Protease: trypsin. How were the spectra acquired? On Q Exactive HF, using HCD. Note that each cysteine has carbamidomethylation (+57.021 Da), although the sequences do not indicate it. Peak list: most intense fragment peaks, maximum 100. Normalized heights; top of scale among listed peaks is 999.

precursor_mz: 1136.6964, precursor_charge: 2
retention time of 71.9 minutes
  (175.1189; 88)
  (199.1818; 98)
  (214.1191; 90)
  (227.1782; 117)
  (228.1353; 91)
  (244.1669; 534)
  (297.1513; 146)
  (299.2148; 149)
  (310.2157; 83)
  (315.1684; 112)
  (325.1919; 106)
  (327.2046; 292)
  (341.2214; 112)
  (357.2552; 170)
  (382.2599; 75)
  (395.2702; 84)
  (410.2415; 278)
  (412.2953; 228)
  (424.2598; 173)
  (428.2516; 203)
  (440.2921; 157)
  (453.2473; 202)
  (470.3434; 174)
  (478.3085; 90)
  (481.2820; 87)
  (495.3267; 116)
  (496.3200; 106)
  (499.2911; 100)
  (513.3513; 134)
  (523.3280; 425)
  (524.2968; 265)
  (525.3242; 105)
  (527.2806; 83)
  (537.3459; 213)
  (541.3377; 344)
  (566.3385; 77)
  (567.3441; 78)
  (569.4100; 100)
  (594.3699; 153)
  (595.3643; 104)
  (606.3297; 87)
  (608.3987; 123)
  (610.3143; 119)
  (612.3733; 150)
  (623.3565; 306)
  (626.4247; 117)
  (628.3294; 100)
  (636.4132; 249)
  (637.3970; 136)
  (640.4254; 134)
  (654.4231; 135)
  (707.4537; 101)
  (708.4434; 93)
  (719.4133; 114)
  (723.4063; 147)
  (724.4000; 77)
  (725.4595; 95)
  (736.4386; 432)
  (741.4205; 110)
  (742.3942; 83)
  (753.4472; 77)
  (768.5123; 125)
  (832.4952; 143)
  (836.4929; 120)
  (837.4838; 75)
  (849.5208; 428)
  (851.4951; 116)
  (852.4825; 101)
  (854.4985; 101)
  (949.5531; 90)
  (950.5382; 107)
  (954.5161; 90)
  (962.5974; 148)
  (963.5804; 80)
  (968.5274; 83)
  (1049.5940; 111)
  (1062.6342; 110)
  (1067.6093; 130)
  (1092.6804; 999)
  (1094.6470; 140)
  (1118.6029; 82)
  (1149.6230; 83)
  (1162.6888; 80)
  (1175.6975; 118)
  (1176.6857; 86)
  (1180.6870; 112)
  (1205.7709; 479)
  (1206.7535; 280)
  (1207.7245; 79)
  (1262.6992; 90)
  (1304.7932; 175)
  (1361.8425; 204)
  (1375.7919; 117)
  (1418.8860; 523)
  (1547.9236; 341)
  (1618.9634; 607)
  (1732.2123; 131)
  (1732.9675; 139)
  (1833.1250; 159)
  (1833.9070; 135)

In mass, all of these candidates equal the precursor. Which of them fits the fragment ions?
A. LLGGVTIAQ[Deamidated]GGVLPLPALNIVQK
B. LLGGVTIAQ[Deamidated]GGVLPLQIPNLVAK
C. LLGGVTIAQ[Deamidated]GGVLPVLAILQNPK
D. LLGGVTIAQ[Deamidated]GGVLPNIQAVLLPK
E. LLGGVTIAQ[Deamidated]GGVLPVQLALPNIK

D fits best. Matched b and y ion counts: 16 for A, 16 for B, 17 for C, 20 for D and 17 for E.

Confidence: firm, 99%
Explained peaks: 244.1669 -> y2, 357.2552 -> y3, 470.3434 -> y4, 569.4100 -> y5, 768.5123 -> y7, 1092.6804 -> y10, 1205.7709 -> y11, 1361.8425 -> y13, 1418.8860 -> y14, 1547.9236 -> y15, 1618.9634 -> y16, 1833.1250 -> y18, 227.1782 -> b2, 341.2214 -> b4, 440.2921 -> b5, 541.3377 -> b6, 654.4231 -> b7, 725.4595 -> b8, 854.4985 -> b9, 968.5274 -> b11, 1067.6093 -> b12, 1180.6870 -> b13, 523.3280 -> b6-H2O, 636.4132 -> b7-H2O, 707.4537 -> b8-H2O, 836.4929 -> b9-H2O, 837.4838 -> b9-NH3, 950.5382 -> b11-H2O, 1049.5940 -> b12-H2O, 1162.6888 -> b13-H2O, 199.1818 -> a2, 412.2953 -> a5, 626.4247 -> a7, 214.1191 -> int GGV, 228.1353 -> int NI, 310.2157 -> int VLP, 315.1684 -> int GGVT, 325.1919 -> int LPN, 327.2046 -> int LGGV, 424.2598 -> int VLPN, 453.2473 -> int PNIQ, 623.3565 -> int PNIQAV